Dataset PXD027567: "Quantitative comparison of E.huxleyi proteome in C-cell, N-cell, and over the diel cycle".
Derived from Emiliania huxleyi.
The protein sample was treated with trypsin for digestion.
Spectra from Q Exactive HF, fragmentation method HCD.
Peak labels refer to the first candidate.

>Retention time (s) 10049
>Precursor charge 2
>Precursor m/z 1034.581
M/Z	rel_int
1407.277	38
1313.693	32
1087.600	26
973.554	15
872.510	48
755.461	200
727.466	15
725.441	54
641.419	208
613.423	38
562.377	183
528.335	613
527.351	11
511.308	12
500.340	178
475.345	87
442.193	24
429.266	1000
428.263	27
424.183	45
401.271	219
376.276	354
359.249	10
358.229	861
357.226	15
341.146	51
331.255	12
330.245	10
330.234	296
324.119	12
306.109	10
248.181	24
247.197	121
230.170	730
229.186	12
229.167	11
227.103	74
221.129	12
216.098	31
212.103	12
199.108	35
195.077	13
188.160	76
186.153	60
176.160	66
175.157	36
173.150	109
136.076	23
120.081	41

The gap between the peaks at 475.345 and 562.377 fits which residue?
The gap comes to 87.032. The residue that fits is serine (S), residue mass 87.032.

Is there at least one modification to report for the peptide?
Yes. Present: a TMT 6/10/11-plex tag on the N-terminus and a TMT 6/10/11-plex tag on K14.

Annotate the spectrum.
376.276,y1
475.345,y2
562.377,y3
725.441,y4
872.510,y5
973.554,y6
1087.600,y7
1313.693,y9
358.229,b1
429.266,b2
528.335,b3
641.419,b4
755.461,b5
359.249,y1-NH3
511.308,b3-NH3
330.234,a1
401.271,a2
500.340,a3
613.423,a4
727.466,a5
199.108,internal PE-CO
212.103,internal NP
216.098,internal NT
227.103,internal PE
341.146,internal NPE
442.193,internal PENT
120.081,immonium F
136.076,immonium Y
230.170,tag ion

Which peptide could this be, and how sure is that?
  [TMT6plex]-QAVINPENTFYSVK[TMT6plex] (near certain)